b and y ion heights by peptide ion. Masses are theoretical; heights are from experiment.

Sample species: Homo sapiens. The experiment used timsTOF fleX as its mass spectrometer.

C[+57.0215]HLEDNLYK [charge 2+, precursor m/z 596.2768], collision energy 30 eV
298.097; I=25 [b2]
310.176; I=32 [y2]
411.181; I=42 [b3]
423.260; I=23 [y3]
537.303; I=64 [y4]
540.224; I=33 [b4]
652.330; I=27 [y5]
655.250; I=69 [b5]
769.293; I=37 [b6]
781.373; I=87 [y6]
882.377; I=53 [b7]
894.457; I=100 [y7]
1031.516; I=17 [y8]
1045.441; I=32 [b8]

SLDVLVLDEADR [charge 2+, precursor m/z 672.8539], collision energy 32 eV
316.150; I=39 [b3]
415.219; I=100 [b4]
490.226; I=29 [y4]
528.303; I=41 [b5]
605.253; I=34 [y5]
627.371; I=31 [b6]
718.337; I=44 [y6]
740.455; I=12 [b7]
817.405; I=39 [y7]
930.489; I=42 [y8]
1029.557; I=34 [y9]
1144.584; I=36 [y10]

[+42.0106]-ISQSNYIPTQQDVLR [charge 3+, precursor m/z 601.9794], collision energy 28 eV
288.203; I=2 [y2]
379.711; I=17 [y6²⁺]
387.271; I=8 [y3]
430.235; I=15 [y7²⁺]
478.762; I=72 [y8²⁺]
502.298; I=6 [y4]
535.304; I=10 [y9²⁺]
572.267; I=40 [b5]
616.835; I=13 [y10²⁺]
630.357; I=33 [y5]
717.373; I=4 [y12²⁺]
735.331; I=60 [b6]
758.416; I=31 [y6]
848.415; I=12 [b7]
859.463; I=43 [y7]
956.516; I=100 [y8]
1232.663; I=18 [y10]

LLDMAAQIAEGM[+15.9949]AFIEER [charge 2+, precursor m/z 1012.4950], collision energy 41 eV
433.204; I=10 [y3]
544.280; I=50 [b5]
546.288; I=100 [y4]
615.317; I=42 [b6]
743.376; I=63 [b7]
764.394; I=36 [y6]
856.460; I=44 [b8]
927.497; I=54 [b9]
968.451; I=26 [y8]
1056.539; I=82 [b10]
1097.493; I=76 [y9]
1168.530; I=50 [y10]
1480.710; I=21 [y13]
1551.747; I=22 [y14]

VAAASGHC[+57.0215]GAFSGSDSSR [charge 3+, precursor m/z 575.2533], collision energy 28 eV
349.183; I=44 [y3]
464.210; I=6 [y4]
551.242; I=32 [y5]
565.730; I=74 [y11²⁺]
594.299; I=53 [b7]
608.263; I=50 [y6]
662.770; I=51 [y13²⁺]
695.295; I=28 [y7]
706.286; I=59 [y14²⁺]
741.805; I=37 [y15²⁺]
754.330; I=53 [b8]
777.323; I=100 [y16²⁺]
812.842; I=68 [y17²⁺]
842.364; I=24 [y8]
882.389; I=41 [b10]
913.401; I=34 [y9]
970.422; I=59 [y10]
1130.453; I=65 [y11]